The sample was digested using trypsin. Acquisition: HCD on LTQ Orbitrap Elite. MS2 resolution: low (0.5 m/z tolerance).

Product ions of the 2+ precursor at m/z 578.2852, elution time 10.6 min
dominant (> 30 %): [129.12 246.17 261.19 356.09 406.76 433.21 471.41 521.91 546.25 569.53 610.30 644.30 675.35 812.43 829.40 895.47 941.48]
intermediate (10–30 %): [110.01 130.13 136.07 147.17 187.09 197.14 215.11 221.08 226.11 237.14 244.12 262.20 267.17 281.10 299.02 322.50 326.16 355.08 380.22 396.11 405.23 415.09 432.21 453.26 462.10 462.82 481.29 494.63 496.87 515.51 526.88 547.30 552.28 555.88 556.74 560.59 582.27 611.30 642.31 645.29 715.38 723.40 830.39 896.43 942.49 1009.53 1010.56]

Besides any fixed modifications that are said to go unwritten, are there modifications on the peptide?
No, none to report.

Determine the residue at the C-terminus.
K, lysine.

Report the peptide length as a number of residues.
The peptide has 10 residues.

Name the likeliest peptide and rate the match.
LTEHEIGDNK
ID confidence: almost certain

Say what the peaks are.
- 147.17: y1
- 261.19: y2
- 433.21: y4
- 546.25: y5
- 675.35: y6
- 812.43: y7
- 406.76: y7 2+
- 941.48: y8
- 471.41: y8 2+
- 521.91: y9 2+
- 215.11: b2
- 481.29: b4
- 610.30: b5
- 723.40: b6
- 895.47: b8
- 1009.53: b9
- 129.12: y1-H2O
- 244.12: y2-NH3
- 197.14: b2-H2O
- 326.16: b3-H2O
- 187.09: a2
- 453.26: a4
- 582.27: a5
- 569.53: precursor-H2O 2+
- 110.01: immonium H
- 611.30: b5 13C
- 896.43: b8 13C
- 942.49: y8 13C

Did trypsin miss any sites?
No missed sites.